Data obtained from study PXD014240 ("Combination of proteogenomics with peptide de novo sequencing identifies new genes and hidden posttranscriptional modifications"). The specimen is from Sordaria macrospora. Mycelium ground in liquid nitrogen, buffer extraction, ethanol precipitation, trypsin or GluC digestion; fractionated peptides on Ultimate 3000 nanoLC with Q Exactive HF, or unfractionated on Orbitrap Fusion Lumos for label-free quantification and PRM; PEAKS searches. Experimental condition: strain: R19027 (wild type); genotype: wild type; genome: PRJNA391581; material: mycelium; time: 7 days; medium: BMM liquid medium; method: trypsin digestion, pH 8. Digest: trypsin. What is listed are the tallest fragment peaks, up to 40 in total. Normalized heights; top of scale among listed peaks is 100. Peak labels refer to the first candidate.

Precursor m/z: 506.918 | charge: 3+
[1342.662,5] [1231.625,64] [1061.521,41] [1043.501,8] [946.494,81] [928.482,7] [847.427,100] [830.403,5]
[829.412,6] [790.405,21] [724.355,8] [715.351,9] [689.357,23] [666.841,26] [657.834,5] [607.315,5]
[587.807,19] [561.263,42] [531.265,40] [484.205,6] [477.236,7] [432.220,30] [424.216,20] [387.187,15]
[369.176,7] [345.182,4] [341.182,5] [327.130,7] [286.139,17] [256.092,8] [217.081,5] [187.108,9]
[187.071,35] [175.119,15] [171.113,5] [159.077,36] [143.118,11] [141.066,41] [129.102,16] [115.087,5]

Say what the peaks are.
y_1 = 175.119, y_4 = 432.220, y_5 = 561.263, y_6 = 689.357, y_6^2 = 345.182, y_7 = 790.405, y_8 = 847.427, y_8^2 = 424.216, y_9 = 946.494, y_10 = 1061.521, y_10^2 = 531.265, y_11^2 = 587.807, y_12 = 1231.625, y_13^2 = 666.841, y_14^2 = 724.355, b_2 = 187.071, y_8-18 = 829.412, y_9-18 = 928.482, y_12-18^2 = 607.315, y_13-18^2 = 657.834, y_14-18^2 = 715.351, b_4-18 = 327.130, a_2 = 159.077, internal-GI-28 = 143.118, internal-GI = 171.113, internal-DT = 217.081, internal-GID = 286.139, internal-DTGI = 387.187

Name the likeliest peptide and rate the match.
#1 ADTGIDVGTKEGAER, 99%

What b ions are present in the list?
b2.